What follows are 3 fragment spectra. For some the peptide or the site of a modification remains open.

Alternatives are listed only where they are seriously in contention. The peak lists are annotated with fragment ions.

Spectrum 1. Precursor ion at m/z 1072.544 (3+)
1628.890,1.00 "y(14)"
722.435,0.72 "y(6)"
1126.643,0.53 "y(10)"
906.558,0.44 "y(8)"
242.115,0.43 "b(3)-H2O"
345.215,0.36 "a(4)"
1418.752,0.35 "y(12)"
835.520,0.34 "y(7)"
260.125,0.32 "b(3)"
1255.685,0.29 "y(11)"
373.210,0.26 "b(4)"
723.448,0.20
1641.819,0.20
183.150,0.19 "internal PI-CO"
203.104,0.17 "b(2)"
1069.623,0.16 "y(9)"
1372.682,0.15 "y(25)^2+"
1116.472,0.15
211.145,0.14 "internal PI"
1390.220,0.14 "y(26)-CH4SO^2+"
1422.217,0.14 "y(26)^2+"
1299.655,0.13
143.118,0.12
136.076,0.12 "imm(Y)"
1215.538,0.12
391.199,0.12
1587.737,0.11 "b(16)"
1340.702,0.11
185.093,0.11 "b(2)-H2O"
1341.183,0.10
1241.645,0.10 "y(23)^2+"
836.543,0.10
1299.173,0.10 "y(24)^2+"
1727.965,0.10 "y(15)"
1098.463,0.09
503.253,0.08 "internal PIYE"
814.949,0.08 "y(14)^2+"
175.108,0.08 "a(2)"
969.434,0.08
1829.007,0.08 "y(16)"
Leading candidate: TTGIVM[Oxidation]DSGDGVTHTVPIYEGYALP[Oxidation]HAILR
Conf.: 0.40
Competing matches: TTGIVM[Oxidation]DSGDGVTHTVPIYEGYALPH[Oxidation]AILR, 0.30
The peaks do not settle the modification site.

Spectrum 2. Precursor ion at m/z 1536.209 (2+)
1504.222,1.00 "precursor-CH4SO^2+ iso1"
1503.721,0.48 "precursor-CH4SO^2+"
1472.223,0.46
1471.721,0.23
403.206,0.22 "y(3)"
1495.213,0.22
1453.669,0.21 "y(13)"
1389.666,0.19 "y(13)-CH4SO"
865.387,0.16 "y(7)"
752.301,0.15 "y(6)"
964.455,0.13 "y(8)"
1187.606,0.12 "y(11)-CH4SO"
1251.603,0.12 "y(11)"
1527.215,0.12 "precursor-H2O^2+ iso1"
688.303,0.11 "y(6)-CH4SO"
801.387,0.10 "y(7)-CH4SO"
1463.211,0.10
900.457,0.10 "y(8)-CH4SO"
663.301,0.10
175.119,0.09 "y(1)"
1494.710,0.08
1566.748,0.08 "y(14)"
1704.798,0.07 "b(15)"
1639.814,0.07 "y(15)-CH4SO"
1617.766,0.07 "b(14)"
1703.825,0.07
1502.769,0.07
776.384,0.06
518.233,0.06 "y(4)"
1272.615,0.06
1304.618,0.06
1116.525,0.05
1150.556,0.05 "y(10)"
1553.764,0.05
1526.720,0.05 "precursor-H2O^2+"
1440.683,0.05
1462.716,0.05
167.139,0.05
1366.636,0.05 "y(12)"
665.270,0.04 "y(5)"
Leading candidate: TLYDAELSQMQSHISDTSVVLSM[Oxidation]DNNR via the M+1 peak
Conf.: 0.98
Competing matches: none in contention
PTMs: oxidation on M23; From protein: Keratin, type II cytoskeletal 3 (KRT3, P12035)

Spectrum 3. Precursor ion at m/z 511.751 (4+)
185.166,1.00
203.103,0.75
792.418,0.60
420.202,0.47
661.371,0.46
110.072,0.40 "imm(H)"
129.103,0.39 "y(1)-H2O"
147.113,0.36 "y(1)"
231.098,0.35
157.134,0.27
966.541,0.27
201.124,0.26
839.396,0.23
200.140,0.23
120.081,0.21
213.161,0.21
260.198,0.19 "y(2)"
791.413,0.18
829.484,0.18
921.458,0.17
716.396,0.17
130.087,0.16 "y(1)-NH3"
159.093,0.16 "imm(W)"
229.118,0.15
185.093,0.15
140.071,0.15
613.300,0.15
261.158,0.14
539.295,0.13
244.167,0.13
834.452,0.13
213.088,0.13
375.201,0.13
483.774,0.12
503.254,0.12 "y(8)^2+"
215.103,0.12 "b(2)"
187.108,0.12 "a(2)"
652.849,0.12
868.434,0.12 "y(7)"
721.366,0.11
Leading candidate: VDIDAPDVDVHGPDW[Oxidation]HLK
Conf.: 0.30
Competing matches: none in contention

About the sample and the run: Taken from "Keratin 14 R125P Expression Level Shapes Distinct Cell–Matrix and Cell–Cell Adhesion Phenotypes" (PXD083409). Sample source (organism): Homo sapiens. Conditions of this sample: material: integrin adhesion complexes from keratinocytes; time: 72 h culture; extract: DTBP-crosslinked integrin adhesion complex isolation, in-gel trypsin digestion. Protein digestion was performed with trypsin. Instrument for these spectra: Q Exactive HF.